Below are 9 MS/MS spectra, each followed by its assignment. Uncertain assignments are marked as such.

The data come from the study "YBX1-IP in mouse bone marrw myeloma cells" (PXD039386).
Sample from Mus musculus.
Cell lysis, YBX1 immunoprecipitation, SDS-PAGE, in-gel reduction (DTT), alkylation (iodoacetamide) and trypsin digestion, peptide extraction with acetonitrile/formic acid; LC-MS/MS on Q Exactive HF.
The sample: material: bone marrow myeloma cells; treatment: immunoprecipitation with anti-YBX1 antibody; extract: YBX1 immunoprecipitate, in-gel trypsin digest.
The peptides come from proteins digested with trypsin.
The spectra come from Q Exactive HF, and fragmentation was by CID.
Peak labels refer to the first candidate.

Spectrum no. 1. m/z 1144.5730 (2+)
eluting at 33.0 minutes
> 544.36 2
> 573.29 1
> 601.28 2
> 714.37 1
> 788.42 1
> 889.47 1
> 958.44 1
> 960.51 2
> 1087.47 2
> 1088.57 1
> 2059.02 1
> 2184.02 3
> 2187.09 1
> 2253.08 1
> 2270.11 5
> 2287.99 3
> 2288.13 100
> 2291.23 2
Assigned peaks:
y4: 544.36
y6: 788.42
y7: 889.47
y8: 960.51
y9: 1088.57
y17: 2059.02
y18: 2187.09
b5: 601.28
b6: 714.37
b8: 958.44
b9: 1087.47
a5: 573.29
p: 2288.13
Best candidate: TQLEELEDELQATEDAK[+57.0215]LR
Confidence: speculative, 35%
Not ruled out: none of these, fair, 65%

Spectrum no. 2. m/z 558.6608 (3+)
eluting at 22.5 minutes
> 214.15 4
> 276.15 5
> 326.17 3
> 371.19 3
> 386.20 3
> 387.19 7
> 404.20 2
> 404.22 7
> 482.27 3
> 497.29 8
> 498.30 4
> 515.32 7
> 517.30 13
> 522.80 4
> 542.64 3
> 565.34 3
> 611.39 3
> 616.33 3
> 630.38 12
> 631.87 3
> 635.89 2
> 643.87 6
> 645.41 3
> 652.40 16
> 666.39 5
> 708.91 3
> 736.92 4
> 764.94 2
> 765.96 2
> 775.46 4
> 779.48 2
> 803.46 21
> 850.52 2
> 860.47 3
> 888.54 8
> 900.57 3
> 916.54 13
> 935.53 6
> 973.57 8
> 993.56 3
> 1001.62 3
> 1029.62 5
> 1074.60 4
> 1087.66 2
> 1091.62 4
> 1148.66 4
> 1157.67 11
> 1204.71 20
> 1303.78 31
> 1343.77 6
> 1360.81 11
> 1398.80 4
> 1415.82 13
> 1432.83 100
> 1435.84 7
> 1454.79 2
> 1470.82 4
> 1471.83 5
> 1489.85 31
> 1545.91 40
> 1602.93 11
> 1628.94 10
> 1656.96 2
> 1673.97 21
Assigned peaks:
y2: 276.15
y3: 404.22
y4: 517.30
y5: 630.38
y8: 935.53
y9: 1091.62
y10: 1204.71
y11: 1303.78
y11(2+): 652.40
y12: 1489.85
y12(3+): 497.29
y13: 1602.93
b3: 371.19
b9(2+): 522.80
b10: 1157.67
b11(2+): 635.89
b12: 1398.80
y3-H2O: 386.20
y3-NH3: 387.19
y9-NH3: 1074.60
y12-H2O: 1471.83
y12-NH3(2+): 736.92
b5-H2O: 565.34
p: 1673.97
Best candidate: ALE[+57.0215]VIRPAHILQEK
Confidence: tentative, 40%
Not ruled out: [+57.0215]-ALEVIRPAHILQEK, speculative, 30%; none of these, speculative, 30%
Too few site-determining ions to place the modification firmly.

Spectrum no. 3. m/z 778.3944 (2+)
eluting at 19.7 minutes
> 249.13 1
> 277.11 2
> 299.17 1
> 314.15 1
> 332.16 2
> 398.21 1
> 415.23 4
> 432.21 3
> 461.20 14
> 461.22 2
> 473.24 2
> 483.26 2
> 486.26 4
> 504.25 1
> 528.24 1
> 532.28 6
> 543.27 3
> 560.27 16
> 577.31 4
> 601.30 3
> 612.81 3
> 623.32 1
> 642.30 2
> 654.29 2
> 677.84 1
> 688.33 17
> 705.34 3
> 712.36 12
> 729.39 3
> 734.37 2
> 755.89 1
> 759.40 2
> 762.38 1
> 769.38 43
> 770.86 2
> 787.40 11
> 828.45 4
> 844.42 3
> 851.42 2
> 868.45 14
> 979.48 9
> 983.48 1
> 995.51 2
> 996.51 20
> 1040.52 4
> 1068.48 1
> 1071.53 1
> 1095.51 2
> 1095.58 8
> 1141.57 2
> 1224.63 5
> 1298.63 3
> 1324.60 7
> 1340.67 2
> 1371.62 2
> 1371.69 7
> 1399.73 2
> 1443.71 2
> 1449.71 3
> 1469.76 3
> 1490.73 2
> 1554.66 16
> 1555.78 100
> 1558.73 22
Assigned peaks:
y8: 769.38
y9: 868.45
y10: 996.51
y11: 1095.58
y12: 1224.63
y12(2+): 612.81
y13: 1371.69
b3: 332.16
b4: 461.20
b5: 560.27
b6: 688.33
b7: 787.40
y10-NH3: 979.48
y13-NH3(2+): 677.84
b3-H2O: 314.15
a5: 532.28
a7: 759.40
p: 1555.78
internal PFEV: 473.24
internal FEVQ: 504.25
internal PFEVQ: 601.30
Best candidate: SPFEVQVS[-18.0106]PEAGAQK
Confidence: speculative, 20%
Not ruled out: SPFEVQVSPE[-18.0106]AGAQK, speculative, 15%; none of these, fair, 65%
Too few site-determining ions to place the modification firmly.

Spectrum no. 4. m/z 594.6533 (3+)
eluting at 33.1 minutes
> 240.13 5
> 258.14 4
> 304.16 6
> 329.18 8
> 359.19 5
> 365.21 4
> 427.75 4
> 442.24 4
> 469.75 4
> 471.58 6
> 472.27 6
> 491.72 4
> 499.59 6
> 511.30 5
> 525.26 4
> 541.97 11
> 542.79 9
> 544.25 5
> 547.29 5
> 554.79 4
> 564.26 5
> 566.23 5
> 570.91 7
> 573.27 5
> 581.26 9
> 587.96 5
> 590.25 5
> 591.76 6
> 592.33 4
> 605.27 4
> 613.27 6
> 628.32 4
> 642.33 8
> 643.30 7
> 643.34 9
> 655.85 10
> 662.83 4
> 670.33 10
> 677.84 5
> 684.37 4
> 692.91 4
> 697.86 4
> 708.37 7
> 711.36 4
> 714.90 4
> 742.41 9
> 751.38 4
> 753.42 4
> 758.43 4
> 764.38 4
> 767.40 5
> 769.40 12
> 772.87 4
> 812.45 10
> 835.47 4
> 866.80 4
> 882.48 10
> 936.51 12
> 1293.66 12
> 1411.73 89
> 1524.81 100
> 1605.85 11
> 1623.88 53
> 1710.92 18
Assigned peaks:
y2: 304.16
y5: 643.34
y6: 742.41
y10(2+): 655.85
y11: 1411.73
y12: 1524.81
y13: 1623.88
y13(2+): 812.45
y13(3+): 541.97
y14: 1710.92
b3: 258.14
b5: 472.27
y10-NH3: 1293.66
y11-NH3(2+): 697.86
y13-H2O: 1605.85
b3-H2O: 240.13
internal TQV: 329.18
Best candidate: ASVITQVFH[+57.0215]VPLEER
Confidence: fair, 70%
Not ruled out: none of these, speculative, 30%

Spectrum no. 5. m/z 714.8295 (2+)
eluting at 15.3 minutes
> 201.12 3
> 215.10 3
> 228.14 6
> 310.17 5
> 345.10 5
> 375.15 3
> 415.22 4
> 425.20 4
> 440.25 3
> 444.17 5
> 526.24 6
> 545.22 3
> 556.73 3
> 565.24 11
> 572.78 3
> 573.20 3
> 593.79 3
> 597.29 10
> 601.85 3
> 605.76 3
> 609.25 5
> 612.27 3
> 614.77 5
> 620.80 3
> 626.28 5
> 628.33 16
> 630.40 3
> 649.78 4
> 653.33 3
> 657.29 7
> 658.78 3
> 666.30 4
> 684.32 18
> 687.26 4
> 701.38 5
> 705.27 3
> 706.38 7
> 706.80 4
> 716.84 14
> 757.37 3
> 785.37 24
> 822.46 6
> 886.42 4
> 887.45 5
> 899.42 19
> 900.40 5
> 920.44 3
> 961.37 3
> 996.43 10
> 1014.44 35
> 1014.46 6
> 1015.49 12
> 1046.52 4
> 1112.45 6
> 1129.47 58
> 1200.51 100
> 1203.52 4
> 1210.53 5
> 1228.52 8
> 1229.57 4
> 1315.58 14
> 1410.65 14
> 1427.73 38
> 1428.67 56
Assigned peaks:
y2: 310.17
y3: 425.20
y4: 526.24
y5: 597.29
y6: 684.32
y7: 785.37
y8: 900.40
y9: 1014.44
y10: 1129.47
y10(2+): 565.24
y11: 1228.52
y11(2+): 614.77
y12: 1315.58
b2: 201.12
b4: 415.22
y6-H2O: 666.30
y9-H2O: 996.43
y10-NH3: 1112.45
y10-NH3(2+): 556.73
y11-H2O: 1210.53
y11-H2O(2+): 605.76
y12-NH3(2+): 649.78
b6-H2O: 626.28
internal N[+0.9840]TSA: 375.15
internal VDNN[+0.9840]: 444.17
Best candidate: LSVDNN[+0.9840]TSATDYK
Confidence: tentative, 55%
Not ruled out: LSVDN[+0.9840]NTSATDYK, tentative, 45%
Too few site-determining ions to place the modification firmly.
Taxon: Mus musculus

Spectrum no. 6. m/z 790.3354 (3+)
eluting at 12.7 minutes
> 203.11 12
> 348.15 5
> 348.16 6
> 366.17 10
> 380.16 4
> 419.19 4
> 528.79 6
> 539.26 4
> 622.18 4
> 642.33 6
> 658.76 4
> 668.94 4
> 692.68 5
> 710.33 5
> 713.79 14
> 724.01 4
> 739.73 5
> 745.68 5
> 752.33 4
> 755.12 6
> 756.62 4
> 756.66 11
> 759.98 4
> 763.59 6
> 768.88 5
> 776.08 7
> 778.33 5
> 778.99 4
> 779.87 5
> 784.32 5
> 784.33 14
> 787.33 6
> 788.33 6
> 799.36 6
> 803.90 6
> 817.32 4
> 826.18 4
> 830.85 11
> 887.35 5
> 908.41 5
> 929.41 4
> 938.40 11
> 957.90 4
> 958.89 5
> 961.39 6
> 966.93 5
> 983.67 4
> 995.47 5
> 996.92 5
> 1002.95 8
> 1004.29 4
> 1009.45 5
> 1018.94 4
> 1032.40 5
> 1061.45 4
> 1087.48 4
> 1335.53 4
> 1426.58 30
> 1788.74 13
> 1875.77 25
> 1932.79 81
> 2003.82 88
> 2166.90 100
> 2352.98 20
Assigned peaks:
y5: 539.26
y13: 1426.58
y13(2+): 713.79
y14(2+): 787.33
y15(2+): 830.85
y16: 1788.74
y17: 1875.77
y17(2+): 938.40
y18: 1932.79
y19: 2003.82
y20: 2166.90
y21(3+): 756.66
b3: 366.17
b11: 1087.48
y18-H2O(2+): 957.90
b3-H2O: 348.16
b4-H2O: 419.19
b8-H2O: 778.33
p-H2O(3+): 784.33
Best candidate: TTYAGSQSFGSSSC[+57.0215]H[+57.0215]SQGYGSR
Confidence: speculative, 35%
Not ruled out: none of these, fair, 65%

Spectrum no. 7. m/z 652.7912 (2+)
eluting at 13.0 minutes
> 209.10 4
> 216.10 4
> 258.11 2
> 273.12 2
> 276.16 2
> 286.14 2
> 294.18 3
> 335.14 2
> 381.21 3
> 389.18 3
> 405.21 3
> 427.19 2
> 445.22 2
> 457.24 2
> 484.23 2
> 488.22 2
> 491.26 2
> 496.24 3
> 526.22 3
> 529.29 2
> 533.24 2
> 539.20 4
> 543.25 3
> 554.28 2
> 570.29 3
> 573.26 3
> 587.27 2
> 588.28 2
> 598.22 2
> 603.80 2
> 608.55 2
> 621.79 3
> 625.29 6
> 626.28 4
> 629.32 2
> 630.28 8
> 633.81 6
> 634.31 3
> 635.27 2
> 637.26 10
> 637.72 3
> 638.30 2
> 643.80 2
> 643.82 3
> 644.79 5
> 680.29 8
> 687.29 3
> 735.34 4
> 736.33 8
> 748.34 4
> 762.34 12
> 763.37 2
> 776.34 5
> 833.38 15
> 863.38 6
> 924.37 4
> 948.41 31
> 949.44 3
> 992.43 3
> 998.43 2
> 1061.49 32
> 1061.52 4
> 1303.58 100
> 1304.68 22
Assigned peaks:
y2: 294.18
y3: 381.21
y4: 496.24
y5: 625.29
y6: 762.34
y7: 833.38
y8: 948.41
y9: 1061.49
b5: 543.25
b8: 924.37
a2: 216.10
p-H2O(2+): 643.80
Best candidate: [+57.0215]-GEIDAHEDSFK
Confidence: tentative, 55%
Not ruled out: GE[+57.0215]IDAHEDSFK, speculative, 15%; none of these, speculative, 30%
Too few site-determining ions to place the modification firmly.

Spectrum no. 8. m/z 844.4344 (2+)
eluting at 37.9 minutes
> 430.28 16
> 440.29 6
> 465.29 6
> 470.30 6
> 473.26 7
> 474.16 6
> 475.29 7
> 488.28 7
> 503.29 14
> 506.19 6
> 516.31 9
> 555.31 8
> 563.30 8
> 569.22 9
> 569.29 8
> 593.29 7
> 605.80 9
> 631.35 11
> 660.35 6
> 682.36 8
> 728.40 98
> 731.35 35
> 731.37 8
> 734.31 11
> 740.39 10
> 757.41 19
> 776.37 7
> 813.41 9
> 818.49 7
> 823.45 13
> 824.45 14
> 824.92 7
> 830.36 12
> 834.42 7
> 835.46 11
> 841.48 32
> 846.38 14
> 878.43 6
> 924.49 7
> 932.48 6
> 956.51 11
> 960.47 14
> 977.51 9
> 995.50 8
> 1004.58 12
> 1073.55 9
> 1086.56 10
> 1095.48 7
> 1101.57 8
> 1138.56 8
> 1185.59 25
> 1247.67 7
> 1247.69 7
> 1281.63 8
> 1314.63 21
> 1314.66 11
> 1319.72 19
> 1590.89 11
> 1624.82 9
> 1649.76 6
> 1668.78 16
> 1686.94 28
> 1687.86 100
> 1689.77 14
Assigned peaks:
y4: 516.31
y5: 631.35
y6: 728.40
y7: 841.48
y8: 956.51
y10: 1185.59
y10(2+): 593.29
y11: 1314.63
y12(2+): 731.35
b4: 503.29
b8: 960.47
y7-NH3: 824.45
b7-NH3: 830.36
a4: 475.29
a8: 932.48
p: 1687.86
internal FEN[+0.9840]N: 506.19
Best candidate: LLFEN[+0.9840]NDIPDLEVR
Confidence: tentative, 55%
Not ruled out: LLFENN[+0.9840]DIPDLEVR, tentative, 45%
Too few site-determining ions to place the modification firmly.
Taxon: Mus musculus

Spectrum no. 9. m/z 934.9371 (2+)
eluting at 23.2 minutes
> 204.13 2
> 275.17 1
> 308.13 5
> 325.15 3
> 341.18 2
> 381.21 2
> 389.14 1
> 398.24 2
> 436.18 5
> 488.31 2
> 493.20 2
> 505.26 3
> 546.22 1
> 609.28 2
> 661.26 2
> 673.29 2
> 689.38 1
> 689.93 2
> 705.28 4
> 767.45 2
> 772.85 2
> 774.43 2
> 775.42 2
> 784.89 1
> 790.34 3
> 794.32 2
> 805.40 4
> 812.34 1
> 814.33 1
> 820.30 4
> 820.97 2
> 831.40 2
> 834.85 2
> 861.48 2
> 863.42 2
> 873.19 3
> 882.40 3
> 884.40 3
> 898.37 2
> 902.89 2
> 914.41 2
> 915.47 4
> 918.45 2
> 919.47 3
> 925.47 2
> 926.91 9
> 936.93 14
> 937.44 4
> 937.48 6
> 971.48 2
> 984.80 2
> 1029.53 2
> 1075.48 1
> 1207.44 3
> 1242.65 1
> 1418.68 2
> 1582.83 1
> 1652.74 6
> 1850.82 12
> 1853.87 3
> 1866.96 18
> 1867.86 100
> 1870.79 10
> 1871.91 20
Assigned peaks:
y2: 204.13
y3: 275.17
y5: 505.26
y7: 689.38
y9: 918.45
b3: 308.13
b4: 436.18
b5: 493.20
y15-NH3(2+): 772.85
y17-H2O(2+): 882.40
b7-H2O: 705.28
b8-H2O: 820.30
Best candidate: SGYQGETDLNDAITEAGK
Confidence: good, 90%
Precursor mass error: +8.6 ppm
Matched intensity: 11%
Taxon: Mus musculus